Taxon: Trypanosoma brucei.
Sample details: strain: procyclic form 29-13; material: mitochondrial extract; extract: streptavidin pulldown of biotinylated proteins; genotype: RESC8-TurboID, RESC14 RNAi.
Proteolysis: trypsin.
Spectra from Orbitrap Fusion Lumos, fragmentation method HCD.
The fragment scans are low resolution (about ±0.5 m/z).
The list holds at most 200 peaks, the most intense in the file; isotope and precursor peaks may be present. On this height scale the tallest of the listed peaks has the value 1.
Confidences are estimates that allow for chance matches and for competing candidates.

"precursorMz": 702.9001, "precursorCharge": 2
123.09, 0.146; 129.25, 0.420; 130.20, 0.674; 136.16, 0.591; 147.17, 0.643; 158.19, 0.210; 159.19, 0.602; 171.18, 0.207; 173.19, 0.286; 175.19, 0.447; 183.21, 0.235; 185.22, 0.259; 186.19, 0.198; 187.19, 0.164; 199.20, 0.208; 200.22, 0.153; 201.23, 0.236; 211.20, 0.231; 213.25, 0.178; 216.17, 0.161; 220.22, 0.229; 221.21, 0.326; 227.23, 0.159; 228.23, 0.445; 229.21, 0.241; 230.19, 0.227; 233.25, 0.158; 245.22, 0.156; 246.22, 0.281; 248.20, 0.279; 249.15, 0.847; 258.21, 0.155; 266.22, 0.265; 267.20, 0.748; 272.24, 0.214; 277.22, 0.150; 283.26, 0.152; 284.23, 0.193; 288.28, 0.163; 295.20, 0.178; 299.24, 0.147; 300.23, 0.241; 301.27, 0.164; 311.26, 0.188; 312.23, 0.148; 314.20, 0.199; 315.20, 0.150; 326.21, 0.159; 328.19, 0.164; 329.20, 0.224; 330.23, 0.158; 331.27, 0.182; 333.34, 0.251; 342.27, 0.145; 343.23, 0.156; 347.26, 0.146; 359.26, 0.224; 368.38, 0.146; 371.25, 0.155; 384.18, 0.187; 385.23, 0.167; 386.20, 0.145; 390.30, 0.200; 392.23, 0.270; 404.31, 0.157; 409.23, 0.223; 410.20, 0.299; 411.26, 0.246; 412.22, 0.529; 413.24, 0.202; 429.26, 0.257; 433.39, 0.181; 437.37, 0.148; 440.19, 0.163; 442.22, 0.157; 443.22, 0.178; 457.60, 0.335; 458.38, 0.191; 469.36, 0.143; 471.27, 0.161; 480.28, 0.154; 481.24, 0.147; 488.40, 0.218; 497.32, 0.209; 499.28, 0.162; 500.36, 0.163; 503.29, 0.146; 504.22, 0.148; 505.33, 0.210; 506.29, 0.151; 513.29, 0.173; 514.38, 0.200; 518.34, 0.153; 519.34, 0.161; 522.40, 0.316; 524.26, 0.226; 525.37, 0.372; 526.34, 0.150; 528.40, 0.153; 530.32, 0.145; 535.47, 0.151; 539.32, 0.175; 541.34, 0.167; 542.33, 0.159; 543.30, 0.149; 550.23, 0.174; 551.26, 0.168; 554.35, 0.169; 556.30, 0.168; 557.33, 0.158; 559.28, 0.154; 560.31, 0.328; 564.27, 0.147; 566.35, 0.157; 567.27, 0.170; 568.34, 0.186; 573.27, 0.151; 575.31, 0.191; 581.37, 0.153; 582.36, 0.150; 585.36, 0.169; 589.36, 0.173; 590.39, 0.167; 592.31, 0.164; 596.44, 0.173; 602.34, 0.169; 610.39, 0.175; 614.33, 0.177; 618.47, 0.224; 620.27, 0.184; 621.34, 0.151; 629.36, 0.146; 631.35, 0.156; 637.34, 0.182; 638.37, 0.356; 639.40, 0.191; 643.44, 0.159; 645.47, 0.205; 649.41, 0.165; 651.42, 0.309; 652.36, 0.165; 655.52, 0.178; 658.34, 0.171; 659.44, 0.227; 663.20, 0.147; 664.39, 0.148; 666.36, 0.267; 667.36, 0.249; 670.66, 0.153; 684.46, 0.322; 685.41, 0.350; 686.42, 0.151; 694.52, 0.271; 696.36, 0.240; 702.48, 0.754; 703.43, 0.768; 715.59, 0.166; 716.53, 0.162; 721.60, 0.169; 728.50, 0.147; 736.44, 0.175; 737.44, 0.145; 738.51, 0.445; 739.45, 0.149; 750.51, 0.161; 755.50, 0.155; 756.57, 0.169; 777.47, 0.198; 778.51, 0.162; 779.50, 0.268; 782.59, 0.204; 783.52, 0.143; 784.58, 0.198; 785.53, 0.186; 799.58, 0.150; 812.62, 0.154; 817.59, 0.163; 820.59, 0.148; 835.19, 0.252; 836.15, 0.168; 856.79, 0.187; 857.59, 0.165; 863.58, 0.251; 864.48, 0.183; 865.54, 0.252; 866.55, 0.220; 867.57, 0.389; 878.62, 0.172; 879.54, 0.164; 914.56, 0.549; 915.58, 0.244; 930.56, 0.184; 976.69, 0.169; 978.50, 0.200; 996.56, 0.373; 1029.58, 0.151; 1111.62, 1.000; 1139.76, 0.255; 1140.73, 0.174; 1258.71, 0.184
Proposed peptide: QHYLLVEYLVK
ID confidence: secure
Alternative assignments: -
Modified residues: none
Theoretical neutral mass: 1403.7813 Da
Cleavages seen: 9 of 10
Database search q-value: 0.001
Protein: Phosphatidylinositol 4-phosphate 5-kinase (Tb07.21H15.560, Q57XR1)
Protein's organism: Trypanosoma brucei
Residues whose order the peaks leave open: Q1-H2
Interpreted peaks: y(1)-H2O 129.25, Y immonium 136.16, y(1) 147.17, y(2)-H2O 228.23, y(2) 246.22, b(2)-H2O 248.20, b(2)-NH3 249.15, b(2) 266.22, y(3) 359.26, b(3)-NH3 412.22, b(3)-NH3 13C 413.24, b(3) 429.26, y(4) 522.40, b(4)-H2O 524.26, y(5) 651.42, y(5) 13C 652.36, b(6)-H2O 736.44, y(6) 750.51, y(7) 863.58, y(8) 976.69, y(9) 1139.76, y(9) 13C 1140.73, b(10) 1258.71